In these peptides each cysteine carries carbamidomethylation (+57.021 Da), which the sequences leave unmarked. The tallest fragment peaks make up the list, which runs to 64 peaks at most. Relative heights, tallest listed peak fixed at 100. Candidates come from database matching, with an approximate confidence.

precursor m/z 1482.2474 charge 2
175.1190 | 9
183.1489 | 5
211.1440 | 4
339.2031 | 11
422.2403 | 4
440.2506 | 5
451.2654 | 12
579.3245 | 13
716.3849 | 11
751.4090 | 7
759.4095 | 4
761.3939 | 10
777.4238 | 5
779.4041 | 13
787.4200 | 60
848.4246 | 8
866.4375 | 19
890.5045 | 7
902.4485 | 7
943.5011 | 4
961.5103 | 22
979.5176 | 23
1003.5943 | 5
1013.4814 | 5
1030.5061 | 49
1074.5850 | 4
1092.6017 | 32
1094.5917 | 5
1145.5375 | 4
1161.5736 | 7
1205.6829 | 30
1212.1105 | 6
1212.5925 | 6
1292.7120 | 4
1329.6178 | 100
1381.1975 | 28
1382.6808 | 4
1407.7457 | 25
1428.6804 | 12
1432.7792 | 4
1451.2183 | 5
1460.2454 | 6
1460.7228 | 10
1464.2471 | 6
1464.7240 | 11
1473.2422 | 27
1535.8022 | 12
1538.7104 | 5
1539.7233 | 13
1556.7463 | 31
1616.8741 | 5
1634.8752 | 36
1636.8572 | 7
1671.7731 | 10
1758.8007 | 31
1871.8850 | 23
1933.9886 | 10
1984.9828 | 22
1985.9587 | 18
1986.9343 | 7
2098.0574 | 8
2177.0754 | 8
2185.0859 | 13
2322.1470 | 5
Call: TTPLQTHSIIISDQVPSDQDAHQYLR
Certainty: very high
Precursor mass error: +0.6 ppm
Share of listed intensity explained: 87%
Protein match: Testis-specific Y-encoded-like protein 1 (TSPYL1, Q9H0U9)
Taxon: Homo sapiens
Assigned peaks:
| m/z | ion |
|---|---|
| 175.12 | y(1) +R |
| 451.27 | y(3) +YL |
| 579.32 | y(4) +Q |
| 716.38 | y(5) +H |
| 787.42 | y(6) +A |
| 902.45 | y(7) +D |
| 1030.51 | y(8) +Q |
| 1145.54 | y(9) +D |
| 1329.62 | y(11) +PS |
| 1428.68 | y(12) +V |
| 1556.75 | y(13) +Q |
| 1671.77 | y(14) +D |
| 1758.80 | y(15) +S |
| 1871.89 | y(16) +I |
| 1984.98 | y(17) +I |
| 2098.06 | y(18) +I |
| 2185.09 | y(19) +S |
| 2322.15 | y(20) +H |
| 1161.57 | y(20)++ |
| 1212.11 | y(21)++ +T |
| 1381.20 | y(24)++ +PLQ |
| 779.40 | b(7) |
| 866.44 | b(8) +S |
| 979.52 | b(9) +I |
| 1092.60 | b(10) +I |
| 1205.68 | b(11) +I |
| 1292.71 | b(12) +S |
| 1407.75 | b(13) +D |
| 1535.80 | b(14) +Q |
| 1634.88 | b(15) +V |
| 1933.99 | b(18) +PSD |
| 2177.08 | b(20) +QD |
| 1013.48 | y(8)-NH3 |
| 1539.72 | y(13)-NH3 |
| 761.39 | b(7)-H2O |
| 848.42 | b(8)-H2O |
| 961.51 | b(9)-H2O |
| 1074.59 | b(10)-H2O |
| 1616.87 | b(15)-H2O |
| 751.41 | a(7) |
| 1473.24 | precursor-H2O++ |
| 183.15 | int PL-CO |
| 211.14 | int PL |
| 339.20 | int PLQ |
| 440.25 | int TPLQ |

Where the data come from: Organism(s): Homo sapiens. Protein cleavage by trypsin. The fragments were produced by HCD.